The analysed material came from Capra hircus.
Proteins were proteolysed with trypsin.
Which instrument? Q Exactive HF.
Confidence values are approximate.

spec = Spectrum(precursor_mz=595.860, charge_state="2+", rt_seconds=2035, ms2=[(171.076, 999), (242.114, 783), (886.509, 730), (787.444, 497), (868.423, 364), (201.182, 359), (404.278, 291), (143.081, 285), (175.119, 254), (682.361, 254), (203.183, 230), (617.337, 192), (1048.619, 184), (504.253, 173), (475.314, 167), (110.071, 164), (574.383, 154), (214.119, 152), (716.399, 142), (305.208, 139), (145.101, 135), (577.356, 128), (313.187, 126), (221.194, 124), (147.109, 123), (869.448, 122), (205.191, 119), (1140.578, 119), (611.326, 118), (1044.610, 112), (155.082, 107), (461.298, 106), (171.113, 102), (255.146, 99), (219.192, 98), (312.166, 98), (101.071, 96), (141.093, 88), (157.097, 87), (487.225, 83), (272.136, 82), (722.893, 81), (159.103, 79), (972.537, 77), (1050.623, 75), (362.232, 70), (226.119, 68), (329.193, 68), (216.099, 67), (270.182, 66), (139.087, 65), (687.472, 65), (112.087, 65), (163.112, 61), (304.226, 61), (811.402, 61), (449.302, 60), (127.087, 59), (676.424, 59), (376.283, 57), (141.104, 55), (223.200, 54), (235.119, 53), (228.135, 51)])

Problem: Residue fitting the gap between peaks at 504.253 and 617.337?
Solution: The gap comes to 113.084. The residue that fits is leucine or isoleucine (L/I), residue mass 113.084.

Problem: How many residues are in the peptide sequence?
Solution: 8 residues.

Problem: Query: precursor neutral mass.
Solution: Using (m/z − 1.00728) × 2, the mass is 1189.705 Da.

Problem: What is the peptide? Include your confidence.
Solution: (+304.21)-VAVLSQNR (confidence 95%)

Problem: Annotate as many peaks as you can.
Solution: 101.07: immonium Q; 112.09: immonium R-NH3; 175.12: y1; 272.14: y2-NH3; 376.28: a1; 404.28: b1; 475.31: b2; 487.23: y4-NH3; 504.25: y4; 574.38: b3; 617.34: y5; 687.47: b4; 716.40: y6; 787.44: y7

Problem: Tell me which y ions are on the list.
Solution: y1, y4, y5, y6 and y7.

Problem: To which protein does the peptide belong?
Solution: Acetyl-CoA acetyltransferase 2 (ACAT2, A0A452F099), residues 181 to 188 (not unique: other genes encoding it, 1).

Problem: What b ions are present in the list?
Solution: b1, b2, b3 and b4.